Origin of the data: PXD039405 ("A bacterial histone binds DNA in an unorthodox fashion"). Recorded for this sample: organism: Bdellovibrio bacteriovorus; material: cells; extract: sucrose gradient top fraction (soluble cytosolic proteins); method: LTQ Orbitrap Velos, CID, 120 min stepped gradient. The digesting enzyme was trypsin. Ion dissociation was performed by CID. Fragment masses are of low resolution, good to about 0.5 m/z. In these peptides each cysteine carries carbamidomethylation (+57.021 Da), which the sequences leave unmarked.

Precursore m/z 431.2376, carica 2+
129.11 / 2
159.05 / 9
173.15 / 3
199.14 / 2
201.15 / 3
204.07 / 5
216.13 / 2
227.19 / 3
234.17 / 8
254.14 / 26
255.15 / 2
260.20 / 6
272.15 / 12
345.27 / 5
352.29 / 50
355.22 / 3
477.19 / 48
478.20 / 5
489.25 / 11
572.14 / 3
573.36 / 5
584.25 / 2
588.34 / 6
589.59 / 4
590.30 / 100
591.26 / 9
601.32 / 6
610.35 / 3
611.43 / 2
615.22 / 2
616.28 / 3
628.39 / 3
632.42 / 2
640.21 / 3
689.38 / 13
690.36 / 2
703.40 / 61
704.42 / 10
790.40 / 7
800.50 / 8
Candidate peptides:
1) ASIINESK	0.99
Modifications: none
Elemental formula: C36H64N10O14
Matched intensity: 78%
Neutral mass: 860.461 Da
Order not fixed by the main ion series: N5-E6, S7-K8
Fragment matches: 234.17 -> y2+; 477.19 -> y4+; 590.30 -> y5+; 703.40 -> y6+; 352.29 -> y6++; 790.40 -> y7+; 159.05 -> b2+; 272.15 -> b3+; 628.39 -> b6+; 129.11 -> y1-H2O+; 216.13 -> y2-H2O+; 573.36 -> y5-NH3+; 254.14 -> b3-H2O+; 610.35 -> b6-H2O+; 478.20 -> y4+ isotope; 591.26 -> y5+ isotope; 704.42 -> y6+ isotope